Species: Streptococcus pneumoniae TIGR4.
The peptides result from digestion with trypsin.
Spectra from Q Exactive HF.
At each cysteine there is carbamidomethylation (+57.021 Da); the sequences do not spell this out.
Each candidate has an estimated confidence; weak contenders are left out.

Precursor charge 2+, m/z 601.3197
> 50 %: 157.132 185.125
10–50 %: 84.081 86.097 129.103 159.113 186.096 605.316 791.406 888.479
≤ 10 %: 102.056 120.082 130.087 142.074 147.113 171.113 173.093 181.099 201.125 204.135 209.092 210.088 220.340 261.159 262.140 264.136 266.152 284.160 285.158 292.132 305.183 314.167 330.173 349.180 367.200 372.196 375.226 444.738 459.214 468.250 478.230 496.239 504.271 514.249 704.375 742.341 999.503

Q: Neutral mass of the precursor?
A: 1200.625 Da. Working: subtract the proton mass 1.00728 from the m/z, then multiply by 2.

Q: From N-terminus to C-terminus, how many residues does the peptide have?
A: 11 amino acid residues.

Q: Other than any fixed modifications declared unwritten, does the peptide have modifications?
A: Modifications to report: none.

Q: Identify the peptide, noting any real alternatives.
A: {"AIEPSVTELDK": "99%"}

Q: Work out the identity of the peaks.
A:
a2	157.132
b2	185.125
imm L/I	86.097
y8	888.479
y5	605.316
imm K-NH3	84.081
y1-H2O	129.103
y7	791.406
y3	375.226
y6	704.375
y1	147.113
y8²⁺	444.738
y4	504.271
int. PSVTE	514.249
y2	262.140
imm E	102.056
y1-NH3	130.087
b3	314.167
int. PSV-H2O	266.152
y9-H2O	999.503
int. VT	201.125
int. PSV	284.160

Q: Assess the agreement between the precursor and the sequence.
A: Taking 601.3192 as the calculated m/z, the error equals +0.9 ppm.